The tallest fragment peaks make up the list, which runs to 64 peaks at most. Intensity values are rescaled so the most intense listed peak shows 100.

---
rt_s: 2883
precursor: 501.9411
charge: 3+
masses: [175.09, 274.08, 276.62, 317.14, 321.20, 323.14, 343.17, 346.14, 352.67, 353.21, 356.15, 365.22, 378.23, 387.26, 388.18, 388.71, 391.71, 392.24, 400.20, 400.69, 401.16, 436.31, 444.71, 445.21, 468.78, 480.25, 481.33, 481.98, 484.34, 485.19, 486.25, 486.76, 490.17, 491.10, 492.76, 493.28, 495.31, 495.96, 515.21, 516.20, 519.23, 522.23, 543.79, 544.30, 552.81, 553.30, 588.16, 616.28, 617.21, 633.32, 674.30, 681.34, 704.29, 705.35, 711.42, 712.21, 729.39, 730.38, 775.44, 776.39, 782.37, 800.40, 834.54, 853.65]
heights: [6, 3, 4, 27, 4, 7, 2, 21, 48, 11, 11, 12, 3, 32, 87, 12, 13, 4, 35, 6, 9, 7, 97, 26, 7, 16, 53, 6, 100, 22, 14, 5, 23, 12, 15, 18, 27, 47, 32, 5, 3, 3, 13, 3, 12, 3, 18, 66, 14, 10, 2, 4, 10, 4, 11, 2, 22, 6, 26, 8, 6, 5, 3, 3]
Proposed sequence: [+304.2071]-EAQAALTDPAGR (99%)
Modifications: a TMTpro tag on the N-terminus; Mass error: +0.1 ppm; Bond coverage: 7 of 11; Order not shown by the fragments: E1-Q3, P9-G11
Peaks accounted for:
- y1 +R, 175.09
- y4 +PAG, 400.20
- y5 +D, 515.21
- y6 +T, 616.28
- y7 +L, 729.39
- y7++, 365.22
- y8 +A, 800.40
- y8++, 400.69
- b3 +[+304.2071]-EAQ, 633.32
- b4 +A, 704.29
- b4++, 352.67
- b5 +A, 775.44
- b5++, 388.18
- b6++ +L, 444.71
- b7++ +T, 495.31
- b8++ +D, 552.81
- y7-H2O++, 356.15
- y8-H2O, 782.37
- y8-H2O++, 391.71
- b8-H2O++, 543.79
- precursor-H2O+++, 495.96
- y5 isotope, 516.20
- y6 isotope, 617.21
- b4 isotope, 705.35
- y7 isotope, 730.38
- b5 isotope, 776.39

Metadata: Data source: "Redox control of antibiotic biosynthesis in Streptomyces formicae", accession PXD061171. organism=Streptomyces formicae. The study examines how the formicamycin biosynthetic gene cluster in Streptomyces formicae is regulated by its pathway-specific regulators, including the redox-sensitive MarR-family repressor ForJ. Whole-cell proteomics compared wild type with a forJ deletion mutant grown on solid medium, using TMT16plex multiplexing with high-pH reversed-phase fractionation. Experimental condition: material: whole-cell biomass; medium: SFM agar; time: 5 days growth. The enzyme used for digestion was trypsin. Peptides were fragmented with CID and the spectra were recorded on Orbitrap Eclipse. Fragment m/z values are accurate only to about 0.5.